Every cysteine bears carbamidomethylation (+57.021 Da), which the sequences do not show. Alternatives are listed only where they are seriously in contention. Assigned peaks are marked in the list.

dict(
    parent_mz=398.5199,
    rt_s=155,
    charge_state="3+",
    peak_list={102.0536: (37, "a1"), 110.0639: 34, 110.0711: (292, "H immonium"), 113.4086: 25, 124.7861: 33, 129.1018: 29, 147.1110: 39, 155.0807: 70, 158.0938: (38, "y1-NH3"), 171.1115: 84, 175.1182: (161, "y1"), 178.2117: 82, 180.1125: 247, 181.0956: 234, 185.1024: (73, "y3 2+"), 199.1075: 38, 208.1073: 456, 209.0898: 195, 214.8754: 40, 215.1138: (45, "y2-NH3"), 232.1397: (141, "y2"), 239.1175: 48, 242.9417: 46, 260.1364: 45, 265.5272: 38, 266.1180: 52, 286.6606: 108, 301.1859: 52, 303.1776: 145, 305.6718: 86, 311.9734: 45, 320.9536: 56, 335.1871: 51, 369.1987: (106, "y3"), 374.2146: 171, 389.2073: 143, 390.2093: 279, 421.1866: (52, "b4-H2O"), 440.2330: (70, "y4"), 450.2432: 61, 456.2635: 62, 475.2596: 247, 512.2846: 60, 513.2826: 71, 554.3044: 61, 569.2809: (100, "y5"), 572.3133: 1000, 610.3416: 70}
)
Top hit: EAHTWEAHGR
Probability: 98%
PTMs: none; Formula: C51H72N18O16; Calculated monoisotopic mass: 1192.5374 Da; Error: +0.4 ppm; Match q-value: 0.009

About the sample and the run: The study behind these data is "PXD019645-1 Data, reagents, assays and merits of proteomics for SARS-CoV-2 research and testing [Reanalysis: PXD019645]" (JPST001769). Proteolysis was carried out with trypsin. Run on Orbitrap Fusion Lumos.